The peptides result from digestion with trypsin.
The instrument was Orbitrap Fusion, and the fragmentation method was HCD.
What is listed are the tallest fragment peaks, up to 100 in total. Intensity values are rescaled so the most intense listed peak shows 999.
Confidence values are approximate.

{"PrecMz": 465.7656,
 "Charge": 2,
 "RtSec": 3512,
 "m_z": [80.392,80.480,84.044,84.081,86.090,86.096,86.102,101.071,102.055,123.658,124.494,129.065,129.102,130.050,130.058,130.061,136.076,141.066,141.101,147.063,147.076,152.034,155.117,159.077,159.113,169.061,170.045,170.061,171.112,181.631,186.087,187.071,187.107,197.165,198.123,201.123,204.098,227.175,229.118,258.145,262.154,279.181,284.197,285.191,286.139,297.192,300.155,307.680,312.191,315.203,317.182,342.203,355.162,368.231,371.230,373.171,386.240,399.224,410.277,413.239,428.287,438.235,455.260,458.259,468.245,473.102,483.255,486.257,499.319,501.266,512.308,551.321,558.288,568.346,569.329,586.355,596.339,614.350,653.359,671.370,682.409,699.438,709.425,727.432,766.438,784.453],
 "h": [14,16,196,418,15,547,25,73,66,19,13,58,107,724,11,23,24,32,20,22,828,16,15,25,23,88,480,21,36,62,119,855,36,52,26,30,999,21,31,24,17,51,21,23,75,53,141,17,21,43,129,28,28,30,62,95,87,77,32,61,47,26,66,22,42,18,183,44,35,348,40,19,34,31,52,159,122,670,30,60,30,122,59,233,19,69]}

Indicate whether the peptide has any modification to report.
No reportable modification.

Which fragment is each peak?
mz,ion
147.076,y1 +Q
204.098,y2 +G
317.182,y3 +L
315.203,b3 +KSV
386.240,b4 +A
501.266,b5 +D
614.350,b6 +I
307.680,b6++
727.432,b7 +L
784.453,b8 +G
129.065,y1-H2O
130.050,y1-NH3
186.087,y2-H2O
187.071,y2-NH3
300.155,y3-NH3
413.239,y4-NH3
198.123,b2-H2O
297.192,b3-H2O
368.231,b4-H2O
483.255,b5-H2O
596.339,b6-H2O
709.425,b7-H2O
766.438,b8-H2O
586.355,a6
699.438,a7
159.113,internal-SV-CO
171.112,internal-VA
187.107,internal-SV
201.123,internal-DI-CO
227.175,internal-IL
229.118,internal-DI
258.145,internal-SVA
284.197,internal-ILG
286.139,internal-VAD
342.203,internal-DIL
373.171,internal-SVAD
399.224,internal-VADI
84.044,Q-NH3 immonium
84.081,K-NH3 immonium
86.096,L/I immonium
101.071,Q immonium

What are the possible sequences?
KSVADILGQ
Confidence: firm, 99%

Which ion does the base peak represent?
You are looking at y2 at m/z 204.098, which corresponds to the last 2 residues (GQ), charge 1+.

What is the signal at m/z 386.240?
The ion at m/z 386.240 is b4, corresponding to the first 4 residues (KSVA), charge 1+.

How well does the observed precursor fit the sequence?
The error is -1.7 ppm relative to the theoretical m/z of 465.7664.